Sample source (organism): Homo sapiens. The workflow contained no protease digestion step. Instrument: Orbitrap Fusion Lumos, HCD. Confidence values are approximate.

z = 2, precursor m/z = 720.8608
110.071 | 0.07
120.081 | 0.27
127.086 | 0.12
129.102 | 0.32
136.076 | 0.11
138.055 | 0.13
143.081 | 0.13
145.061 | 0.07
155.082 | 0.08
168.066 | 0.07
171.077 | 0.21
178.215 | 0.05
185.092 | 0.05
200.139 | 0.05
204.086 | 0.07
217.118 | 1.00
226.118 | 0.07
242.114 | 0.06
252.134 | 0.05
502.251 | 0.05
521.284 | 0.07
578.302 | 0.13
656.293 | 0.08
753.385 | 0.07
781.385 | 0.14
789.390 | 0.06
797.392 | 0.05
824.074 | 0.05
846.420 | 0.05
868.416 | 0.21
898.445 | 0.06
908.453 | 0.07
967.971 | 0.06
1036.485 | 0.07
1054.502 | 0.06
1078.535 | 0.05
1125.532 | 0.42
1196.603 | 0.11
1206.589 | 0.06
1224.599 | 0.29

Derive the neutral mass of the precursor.
The neutral mass is 1439.707 Da, from (m/z − 1.00728) × 2.

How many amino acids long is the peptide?
It has 13 residues.

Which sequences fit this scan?
* TSQDVLHSWAVPT, 99%

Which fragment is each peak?
110.07 → immonium H
171.08 → b2-H2O
217.12 → y2
753.39 → a7
781.39 → b7
797.39 → y7
868.42 → b8
1036.49 → b9-H2O
1054.50 → b9
1125.53 → b10
1196.60 → a11
1206.59 → b11-H2O
1224.60 → b11

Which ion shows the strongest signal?
m/z 217.118 is assigned as y2, that is, the last 2 residues (PT), charge 1+.

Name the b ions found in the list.
b7, b8, b9, b10 and b11.